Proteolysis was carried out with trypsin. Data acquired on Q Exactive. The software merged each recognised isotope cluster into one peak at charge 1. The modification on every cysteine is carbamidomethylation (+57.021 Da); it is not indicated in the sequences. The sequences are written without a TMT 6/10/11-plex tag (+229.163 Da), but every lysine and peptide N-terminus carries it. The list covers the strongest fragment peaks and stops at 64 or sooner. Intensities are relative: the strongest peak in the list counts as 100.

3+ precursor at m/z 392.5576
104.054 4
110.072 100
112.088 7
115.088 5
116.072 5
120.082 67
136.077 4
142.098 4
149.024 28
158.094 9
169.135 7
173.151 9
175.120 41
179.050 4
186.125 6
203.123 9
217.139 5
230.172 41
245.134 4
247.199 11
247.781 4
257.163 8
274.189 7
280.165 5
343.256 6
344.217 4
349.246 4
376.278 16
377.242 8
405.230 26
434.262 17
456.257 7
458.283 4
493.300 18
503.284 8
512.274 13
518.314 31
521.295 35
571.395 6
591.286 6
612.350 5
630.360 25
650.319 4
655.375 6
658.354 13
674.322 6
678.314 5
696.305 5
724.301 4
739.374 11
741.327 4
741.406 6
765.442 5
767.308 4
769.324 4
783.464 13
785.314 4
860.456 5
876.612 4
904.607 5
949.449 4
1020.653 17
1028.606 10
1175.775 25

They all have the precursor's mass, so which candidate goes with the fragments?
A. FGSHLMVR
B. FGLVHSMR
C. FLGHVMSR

Result: A, FGSHLMVR. The b and y ions that match come to 9 for A, 4 for B and 3 for C.

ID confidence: 0.95
Peak labels: imm(H) (110.072), imm(F) (120.082), whole tag (230.172), y1 (175.120), b3 (521.295), y4 (518.314), y3 (405.230), a4 (630.360), a3 (493.300), b2 (434.262), b4 (658.354), y1-NH3 (158.094), b3-H2O (503.284), y2-NH3 (257.163), b1 (377.242), y2 (274.189), imm(R-NH3) (112.088), y5 (655.375), internal LM-CO (217.139), internal LM (245.134), a1 (349.246), imm(M) (104.054)